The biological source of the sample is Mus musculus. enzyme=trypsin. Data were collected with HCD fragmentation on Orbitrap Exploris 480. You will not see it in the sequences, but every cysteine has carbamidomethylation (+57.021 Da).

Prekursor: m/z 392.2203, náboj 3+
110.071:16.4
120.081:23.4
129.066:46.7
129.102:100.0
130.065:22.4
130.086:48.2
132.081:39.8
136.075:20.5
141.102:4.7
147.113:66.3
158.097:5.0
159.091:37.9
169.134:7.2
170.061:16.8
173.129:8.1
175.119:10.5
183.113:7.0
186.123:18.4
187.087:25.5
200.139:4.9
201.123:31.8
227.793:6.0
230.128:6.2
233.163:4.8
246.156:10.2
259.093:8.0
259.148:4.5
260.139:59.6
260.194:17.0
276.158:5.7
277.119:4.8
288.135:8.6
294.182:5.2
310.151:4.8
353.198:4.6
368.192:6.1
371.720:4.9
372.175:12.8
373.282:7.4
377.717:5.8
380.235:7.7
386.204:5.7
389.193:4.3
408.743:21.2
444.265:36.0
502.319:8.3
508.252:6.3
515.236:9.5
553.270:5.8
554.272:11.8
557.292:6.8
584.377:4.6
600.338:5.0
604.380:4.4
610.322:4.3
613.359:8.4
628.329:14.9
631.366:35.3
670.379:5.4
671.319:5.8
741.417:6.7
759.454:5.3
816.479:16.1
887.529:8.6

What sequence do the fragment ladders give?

Precursor record: m/z 392.2203 | charge 3+ | neutral mass 1173.639 Da.

y ladder, starting at 19.018 for water plus a proton, read from the C-terminus:
y1 147.113: +128.095 = K
y2 260.194: +113.081 = L/I
y3 373.282: +113.088 = L/I
y4 502.319: +129.037 = E
y5 631.366: +129.047 = E
y6 759.454: +128.088 = K
y7 816.479: +57.025 = G
y8 887.529: +71.050 = A
The whole peptide (MH+) lies 287.12 above the last y ion, matching possibly T + W

That gives {287.12}AGKEELLK; these steps do not settle the rest. I and L are not distinguished.

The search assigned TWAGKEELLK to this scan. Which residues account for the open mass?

The gap of 287.12 is TW, calculated 287.127.
Total: 1173.639 Da calculated, 1173.639 Da from the precursor.

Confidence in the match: 0.99
Assigned peaks: 129.10 -> y1-H2O, 130.09 -> y1-NH3, 147.11 -> y1, 159.09 -> immonium W, 260.14 -> a2, 260.19 -> y2, 288.14 -> b2, 371.72 -> y6-NH3^2, 372.18 -> int EEL, 373.28 -> y3, 380.24 -> y6^2, 386.20 -> int AGKE, 408.74 -> y7^2, 444.27 -> y8^2, 502.32 -> y4, 613.36 -> y5-H2O, 631.37 -> y5, 759.45 -> y6, 816.48 -> y7, 887.53 -> y8